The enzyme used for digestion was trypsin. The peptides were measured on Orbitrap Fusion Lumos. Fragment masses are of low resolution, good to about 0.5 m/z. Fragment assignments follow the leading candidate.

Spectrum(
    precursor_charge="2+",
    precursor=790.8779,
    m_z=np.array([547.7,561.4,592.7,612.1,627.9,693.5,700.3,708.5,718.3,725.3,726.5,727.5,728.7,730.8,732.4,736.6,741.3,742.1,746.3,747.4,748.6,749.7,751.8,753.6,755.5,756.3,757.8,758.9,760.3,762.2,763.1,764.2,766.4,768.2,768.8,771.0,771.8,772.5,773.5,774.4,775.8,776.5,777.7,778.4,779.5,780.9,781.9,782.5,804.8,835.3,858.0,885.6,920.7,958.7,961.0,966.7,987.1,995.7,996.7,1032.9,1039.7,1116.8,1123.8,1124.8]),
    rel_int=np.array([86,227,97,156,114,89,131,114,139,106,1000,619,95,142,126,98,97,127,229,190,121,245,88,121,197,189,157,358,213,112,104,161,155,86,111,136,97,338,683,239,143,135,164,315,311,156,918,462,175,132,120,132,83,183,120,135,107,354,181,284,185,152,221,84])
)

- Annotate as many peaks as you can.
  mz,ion
708.5,y6
995.7,y9 +GDD
726.5,y13++
741.3,b7-NH3
781.9,p-H2O++
996.7,y9 isotope

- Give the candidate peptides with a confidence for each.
  ENDVKGDDLYTSPK, very likely, 95%

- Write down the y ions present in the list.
  y6, y9 and y13.

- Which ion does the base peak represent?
  m/z 726.5 is assigned as y13++, that is, the last 13 residues (NDVKGDDLYTSPK), charge 2+.